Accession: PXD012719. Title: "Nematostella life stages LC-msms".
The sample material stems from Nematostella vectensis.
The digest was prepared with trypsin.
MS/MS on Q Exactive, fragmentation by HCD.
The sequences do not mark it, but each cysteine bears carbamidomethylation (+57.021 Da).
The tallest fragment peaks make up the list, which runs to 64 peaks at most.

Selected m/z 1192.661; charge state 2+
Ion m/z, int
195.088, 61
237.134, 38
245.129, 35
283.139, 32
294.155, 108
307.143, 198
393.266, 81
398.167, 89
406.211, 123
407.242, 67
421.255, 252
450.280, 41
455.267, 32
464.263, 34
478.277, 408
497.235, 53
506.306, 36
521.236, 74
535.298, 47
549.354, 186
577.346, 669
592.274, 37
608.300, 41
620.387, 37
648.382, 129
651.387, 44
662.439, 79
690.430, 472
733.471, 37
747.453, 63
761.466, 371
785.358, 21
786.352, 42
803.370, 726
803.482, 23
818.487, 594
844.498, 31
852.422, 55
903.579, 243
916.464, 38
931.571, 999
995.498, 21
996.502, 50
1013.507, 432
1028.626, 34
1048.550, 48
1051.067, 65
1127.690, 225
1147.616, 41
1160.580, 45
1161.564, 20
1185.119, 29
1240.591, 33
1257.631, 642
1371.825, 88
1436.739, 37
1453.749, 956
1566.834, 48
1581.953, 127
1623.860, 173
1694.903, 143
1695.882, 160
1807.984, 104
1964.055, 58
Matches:
- AIVHGVIAGIPVPFPLPNADVCK (0.99)
Formula: C111H178N28O28S
Bonds covered: 18 of 22
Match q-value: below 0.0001
Ion assignments: 195.088 [int HG], 237.134 [int VH], 245.129 [int PF], 283.139 [int PNA], 294.155 [int VHG], 307.143 [y2], 398.167 [int PNAD], 406.211 [y3], 407.242 [int IVHG], 421.255 [b4], 450.280 [a5], 455.267 [int PFPL], 478.277 [b5], 497.235 [int PNADV], 521.236 [y4], 549.354 [a6], 577.346 [b6], 592.274 [y5], 608.300 [int PLPNAD], 651.387 [int PVPFPL], 662.439 [a7], 690.430 [b7], 733.471 [a8], 761.466 [b8], 785.358 [y7-H2O], 786.352 [y7-NH3], 803.370 [y7], 818.487 [b9], 903.579 [a10], 916.464 [y8], 931.571 [b10], 995.498 [y9-H2O], 1013.507 [y9], 1028.626 [b11], 1051.067 [y20 2+], 1127.690 [b12], 1160.580 [y10], 1240.591 [y11-NH3], 1257.631 [y11], 1371.825 [b14], 1453.749 [y13], 1566.834 [y14], 1581.953 [b16], 1623.860 [y15], 1694.903 [y16], 1807.984 [y17], 1964.055 [y19]